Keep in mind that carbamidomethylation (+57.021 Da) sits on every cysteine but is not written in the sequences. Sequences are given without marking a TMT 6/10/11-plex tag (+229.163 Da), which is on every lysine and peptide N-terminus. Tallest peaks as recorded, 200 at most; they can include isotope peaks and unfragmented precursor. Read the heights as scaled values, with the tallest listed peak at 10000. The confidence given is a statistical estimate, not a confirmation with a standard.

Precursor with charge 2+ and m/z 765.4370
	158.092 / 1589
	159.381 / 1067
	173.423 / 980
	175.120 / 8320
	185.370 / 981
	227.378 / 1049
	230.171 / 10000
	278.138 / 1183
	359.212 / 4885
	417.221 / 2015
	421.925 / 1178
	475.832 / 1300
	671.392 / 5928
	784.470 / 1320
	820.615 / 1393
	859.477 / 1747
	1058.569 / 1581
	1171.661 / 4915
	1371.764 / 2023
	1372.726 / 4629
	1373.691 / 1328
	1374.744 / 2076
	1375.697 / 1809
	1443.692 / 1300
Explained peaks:
  158.09 y1-NH3
  175.12 y1
  230.17 tag ion
  359.21 b1
  671.39 b5
  784.47 b6
  859.48 y7
  1058.57 y10
  1171.66 y11
Proposed sequence: ELGAALQGCLLR
Estimated probability: 90%
Next best: none close
Modifications: only the fixed ones; Molecular formula: C63[13C]4H117N18[15N]O19S; Calculated monoisotopic mass: 1528.8598 Da; Mass error: -0.3 ppm; Protein: Non-receptor tyrosine-protein kinase TYK2 (TYK2, P29597); Position in protein: 528-539; Measured neutral mass: 1528.859 Da; Order taken from the database: G3-A5, Q7-L11

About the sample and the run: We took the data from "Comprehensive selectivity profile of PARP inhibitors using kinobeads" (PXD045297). The biological material was derived from Homo sapiens. Digestion enzyme: trypsin.